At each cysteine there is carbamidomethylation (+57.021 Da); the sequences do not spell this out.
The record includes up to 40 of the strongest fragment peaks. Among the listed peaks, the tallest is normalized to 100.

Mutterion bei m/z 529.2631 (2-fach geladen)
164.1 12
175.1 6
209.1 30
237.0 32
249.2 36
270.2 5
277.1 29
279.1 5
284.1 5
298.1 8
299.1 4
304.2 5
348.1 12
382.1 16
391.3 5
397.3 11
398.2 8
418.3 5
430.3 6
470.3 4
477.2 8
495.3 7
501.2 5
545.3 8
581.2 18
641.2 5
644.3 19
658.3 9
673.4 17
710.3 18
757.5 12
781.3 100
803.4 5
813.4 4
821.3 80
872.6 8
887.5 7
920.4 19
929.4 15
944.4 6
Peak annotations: {"209.1": "a2", "237.0": "b2", "348.1": "y4", "382.1": "b3-H2O", "477.2": "y5-H2O", "495.3": "y5", "545.3": "b4-H2O", "641.2": "y6-NH3", "658.3": "y6", "710.3": "b5", "803.4": "y7-H2O", "821.3": "y7", "920.4": "y8"}
Best candidate: HVYYFGGSK (almost certain)
Formula: C51H68N12O13
Intensity explained: 40%
Bond coverage: 5 of 8
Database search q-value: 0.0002
Neutral mass: 1056.512 Da
Order not fixed by the main ion series: G6-K9

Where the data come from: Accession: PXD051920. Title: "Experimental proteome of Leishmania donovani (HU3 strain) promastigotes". Organism(s): Leishmania donovani. Sample conditions: strain: HU3; material: promastigote cells; time: mid-logarithmic growth phase; medium: RPMI with 10% fetal bovine serum and hemin. Protein digestion was performed with trypsin. Measured on LTQ Orbitrap Velos. Expect fragment mass errors of up to 0.5 m/z.